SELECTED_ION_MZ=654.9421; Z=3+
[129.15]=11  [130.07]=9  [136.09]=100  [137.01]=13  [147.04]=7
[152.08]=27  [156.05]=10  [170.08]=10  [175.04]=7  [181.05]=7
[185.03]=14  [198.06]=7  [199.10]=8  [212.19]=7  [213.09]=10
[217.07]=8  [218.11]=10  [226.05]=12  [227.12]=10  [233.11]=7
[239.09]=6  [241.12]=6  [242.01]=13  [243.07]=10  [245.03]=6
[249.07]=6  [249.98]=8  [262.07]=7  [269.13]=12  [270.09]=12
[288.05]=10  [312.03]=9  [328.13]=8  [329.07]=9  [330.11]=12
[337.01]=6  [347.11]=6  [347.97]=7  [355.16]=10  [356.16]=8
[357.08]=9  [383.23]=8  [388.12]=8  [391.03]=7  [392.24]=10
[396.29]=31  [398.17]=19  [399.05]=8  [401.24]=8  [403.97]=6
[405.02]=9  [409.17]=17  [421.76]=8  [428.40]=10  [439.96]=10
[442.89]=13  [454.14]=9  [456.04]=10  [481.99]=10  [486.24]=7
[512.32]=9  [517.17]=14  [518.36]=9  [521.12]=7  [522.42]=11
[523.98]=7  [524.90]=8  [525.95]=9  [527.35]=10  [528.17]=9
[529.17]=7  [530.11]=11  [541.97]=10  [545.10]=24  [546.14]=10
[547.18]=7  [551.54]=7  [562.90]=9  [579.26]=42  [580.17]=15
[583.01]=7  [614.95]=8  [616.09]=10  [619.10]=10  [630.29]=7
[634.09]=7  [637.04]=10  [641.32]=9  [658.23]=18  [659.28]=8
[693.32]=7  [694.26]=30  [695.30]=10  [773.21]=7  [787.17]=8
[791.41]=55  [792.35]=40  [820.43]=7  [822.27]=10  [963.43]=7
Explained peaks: 175.04 (y1) | 262.07 (y2) | 409.17 (y3) | 579.26 (y5) | 694.26 (y6) | 791.41 (y7) | 396.29 (y7(2+)) | 454.14 (y8(2+)) | 963.43 (y9) | 239.09 (b2) | 269.13 (b3-H3PO4) | 398.17 (b4-H3PO4) | 658.23 (b6-H3PO4) | 580.17 (y5 isotope) | 659.28 (b6-H3PO4 isotope) | 695.30 (y6 isotope)
Rank 1: AS[Phospho]QEFLEDGDPDGLFSR [high, 99%]
Modifications: phosphorylation on S2
Formula: C81H120N21O34P
Precursor error: +0.0 ppm
Backbone bonds with an ion: 9 of 16
Measured neutral mass: 1961.804 Da
Residues whose order the peaks leave open: A1-S2, Q3-D8, G13-L14

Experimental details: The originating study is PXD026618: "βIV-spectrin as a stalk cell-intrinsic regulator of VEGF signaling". The sample under study is from Mus musculus. MS used: Orbitrap Fusion Lumos. Low-resolution MS/MS; allow 0.5 m/z on fragment masses.